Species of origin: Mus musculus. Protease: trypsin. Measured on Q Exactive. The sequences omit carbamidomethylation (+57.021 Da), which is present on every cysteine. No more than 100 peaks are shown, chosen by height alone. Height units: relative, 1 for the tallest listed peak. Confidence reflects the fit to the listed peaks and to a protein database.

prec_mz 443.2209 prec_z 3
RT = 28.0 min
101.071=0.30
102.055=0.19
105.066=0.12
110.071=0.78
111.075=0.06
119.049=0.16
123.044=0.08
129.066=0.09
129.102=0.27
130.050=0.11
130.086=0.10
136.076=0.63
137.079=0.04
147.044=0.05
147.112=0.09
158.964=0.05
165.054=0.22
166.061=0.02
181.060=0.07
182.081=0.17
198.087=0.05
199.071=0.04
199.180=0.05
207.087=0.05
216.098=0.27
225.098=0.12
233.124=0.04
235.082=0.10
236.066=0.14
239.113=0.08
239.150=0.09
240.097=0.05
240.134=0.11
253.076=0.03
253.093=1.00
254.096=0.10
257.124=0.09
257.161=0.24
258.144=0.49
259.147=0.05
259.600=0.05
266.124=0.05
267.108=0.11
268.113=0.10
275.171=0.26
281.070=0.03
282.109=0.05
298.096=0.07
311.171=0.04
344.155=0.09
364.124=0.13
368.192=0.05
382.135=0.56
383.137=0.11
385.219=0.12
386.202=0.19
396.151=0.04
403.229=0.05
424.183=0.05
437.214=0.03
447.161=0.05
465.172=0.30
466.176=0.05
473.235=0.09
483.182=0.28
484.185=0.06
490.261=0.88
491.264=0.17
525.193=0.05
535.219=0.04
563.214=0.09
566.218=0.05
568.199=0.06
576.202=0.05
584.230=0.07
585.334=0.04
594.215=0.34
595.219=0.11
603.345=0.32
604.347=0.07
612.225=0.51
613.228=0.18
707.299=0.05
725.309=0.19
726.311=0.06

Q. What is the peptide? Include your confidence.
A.
#1 DHETELLSQQK | 99%

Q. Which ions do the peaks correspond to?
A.
| m/z | ion |
|---|---|
| 101.071 | imm. Q |
| 102.055 | imm. E |
| 110.071 | imm. H |
| 111.075 | imm. H iso1 |
| 129.102 | y1-H2O |
| 130.086 | y1-NH3 |
| 147.112 | y1 |
| 198.087 | SQ-H2O internal |
| 216.098 | SQ internal |
| 225.098 | a2 |
| 235.082 | b2-H2O |
| 239.113 | HE-CO internal |
| 253.093 | b2 |
| 254.096 | b2 iso1 |
| 257.124 | QQ internal |
| 257.161 | y2-H2O |
| 258.144 | y2-NH3 |
| 259.147 | y2-NH3 iso1 |
| 267.108 | HE internal |
| 275.171 | y2 |
| 344.155 | SQQ internal |
| 364.124 | b3-H2O |
| 382.135 | b3 |
| 383.137 | b3 iso1 |
| 385.219 | y3-H2O |
| 386.202 | y3-NH3 |
| 403.229 | y3 |
| 437.214 | precursor-H2O(3+) |
| 465.172 | b4-H2O |
| 466.176 | b4-H2O iso1 |
| 473.235 | y4-NH3 |
| 483.182 | b4 |
| 484.185 | b4 iso1 |
| 490.261 | y4 |
| 491.264 | y4 iso1 |
| 584.230 | a5 |
| 585.334 | y5-H2O |
| 594.215 | b5-H2O |
| 595.219 | b5-H2O iso1 |
| 603.345 | y5 |
| 604.347 | y5 iso1 |
| 612.225 | b5 |
| 613.228 | b5 iso1 |
| 707.299 | b6-H2O |
| 725.309 | b6 |
| 726.311 | b6 iso1 |

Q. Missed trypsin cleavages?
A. None present.

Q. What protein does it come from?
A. Complement C2 (C2, P21180), residues 611 to 621 (not unique: other genes encoding it, 1).